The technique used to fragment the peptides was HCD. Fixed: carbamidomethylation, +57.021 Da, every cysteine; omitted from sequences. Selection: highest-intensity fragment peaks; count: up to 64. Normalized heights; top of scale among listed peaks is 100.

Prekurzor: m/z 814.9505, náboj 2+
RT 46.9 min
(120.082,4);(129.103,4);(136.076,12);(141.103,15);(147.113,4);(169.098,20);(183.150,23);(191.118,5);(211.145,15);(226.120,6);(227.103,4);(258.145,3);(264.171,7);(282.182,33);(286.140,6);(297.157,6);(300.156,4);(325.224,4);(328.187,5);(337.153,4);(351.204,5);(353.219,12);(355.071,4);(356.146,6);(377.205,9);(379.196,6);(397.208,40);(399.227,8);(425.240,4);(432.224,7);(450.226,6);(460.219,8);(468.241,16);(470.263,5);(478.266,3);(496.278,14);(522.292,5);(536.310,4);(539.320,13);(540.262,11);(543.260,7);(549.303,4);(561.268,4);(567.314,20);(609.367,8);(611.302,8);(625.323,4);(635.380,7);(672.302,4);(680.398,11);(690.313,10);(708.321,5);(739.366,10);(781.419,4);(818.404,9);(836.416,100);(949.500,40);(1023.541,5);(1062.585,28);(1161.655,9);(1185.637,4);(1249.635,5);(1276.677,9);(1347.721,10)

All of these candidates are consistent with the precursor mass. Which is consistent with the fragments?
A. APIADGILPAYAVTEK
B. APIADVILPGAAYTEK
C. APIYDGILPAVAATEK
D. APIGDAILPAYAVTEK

Pick B, APIADVILPGAAYTEK. Matched b and y fragment ions: 11 for A, 17 for B, 5 for C and 7 for D.

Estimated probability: 99%
Assignments:
147.113,y1
377.205,y3
540.262,y4
611.302,y5
739.366,y7
836.416,y8
949.500,y9
1062.585,y10
1161.655,y11
1276.677,y12
1347.721,y13
169.098,b2
282.182,b3
353.219,b4
468.241,b5
567.314,b6
680.398,b7
129.103,y1-H2O
258.145,y2-H2O
818.404,y8-H2O
264.171,b3-H2O
549.303,b6-H2O
141.103,a2
325.224,a4
539.320,a6
183.150,PI-CO internal
211.145,PI internal
226.120,PGA internal
286.140,ADV internal
297.157,PGAA internal
300.156,IAD internal
328.187,DVI internal
397.208,PIAD internal
399.227,IADV internal
460.219,PGAAY internal
496.278,PIADV internal
561.268,PGAAYT internal
136.076,Imm-Y